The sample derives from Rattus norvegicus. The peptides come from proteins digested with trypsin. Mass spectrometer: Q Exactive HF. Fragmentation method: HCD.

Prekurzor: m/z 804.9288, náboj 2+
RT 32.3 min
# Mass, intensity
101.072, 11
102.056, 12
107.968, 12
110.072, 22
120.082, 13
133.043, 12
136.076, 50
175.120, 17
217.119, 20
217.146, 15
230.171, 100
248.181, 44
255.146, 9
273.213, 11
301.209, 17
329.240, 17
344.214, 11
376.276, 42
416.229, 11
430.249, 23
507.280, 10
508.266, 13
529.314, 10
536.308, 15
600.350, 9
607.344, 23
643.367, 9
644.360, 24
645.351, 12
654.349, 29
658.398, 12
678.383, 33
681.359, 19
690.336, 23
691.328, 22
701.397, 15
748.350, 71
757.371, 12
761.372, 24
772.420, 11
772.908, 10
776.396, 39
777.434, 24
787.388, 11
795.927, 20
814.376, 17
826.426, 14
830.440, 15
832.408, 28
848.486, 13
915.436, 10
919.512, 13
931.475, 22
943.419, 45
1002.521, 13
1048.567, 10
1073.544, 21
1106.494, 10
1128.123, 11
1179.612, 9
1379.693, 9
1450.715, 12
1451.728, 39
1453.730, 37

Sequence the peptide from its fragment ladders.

The precursor appears at m/z 804.9288 with charge 2+; its neutral mass is 1607.843 Da.

y ions, from the C-terminus, starting at water plus a proton (19.018):
y1 376.276: +357.258 = K(+229.16)
y2 536.308: +160.032 = C(+57.02)
y3 607.344: +71.036 = A
y4 678.383: +71.039 = A
y5 777.434: +99.051 = V
y6 848.486: +71.052 = A
y7 919.512: +71.026 = A
y8 1048.567: +129.055 = E
y9 1179.612: +131.045 = M
From the last y ion to the whole peptide (MH+): 429.24 = possibly A + E, after taking off the terminal +229.16

b series, reading in from the N-terminus, initial value a proton (1.007):
b1 301.209: +300.202 = A with the terminal +229.16
b2 430.249: +129.040 = E
b4 690.336: +260.087 = possibly E + M
b5 761.372: +71.036 = A
b6 832.408: +71.036 = A
b7 931.475: +99.067 = V
b8 1002.521: +71.046 = A
b9 1073.544: +71.023 = A
The last b ion falls 517.30 short of MH+ minus water, which corresponds to possibly C(+57.02) + K(+229.16)

The assignment is (tmt)-AEMEAAVAAC(cam)K(tmt), and calculation gives its mass as 1607.842 Da.

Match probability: 0.99
Annotated peaks:
* 102.056 = E immonium
* 133.043 = C(cam) immonium
* 230.171 = tag ion
* 273.213 = a1
* 301.209 = b1
* 376.276 = y1
* 416.229 = y6-NH3++
* 430.249 = b2
* 536.308 = y2
* 607.344 = y3
* 678.383 = y4
* 690.336 = b4
* 761.372 = b5
* 777.434 = y5
* 795.927 = parent-H2O++
* 832.408 = b6
* 848.486 = y6
* 919.512 = y7
* 931.475 = b7
* 1002.521 = b8
* 1048.567 = y8
* 1073.544 = b9
* 1179.612 = y9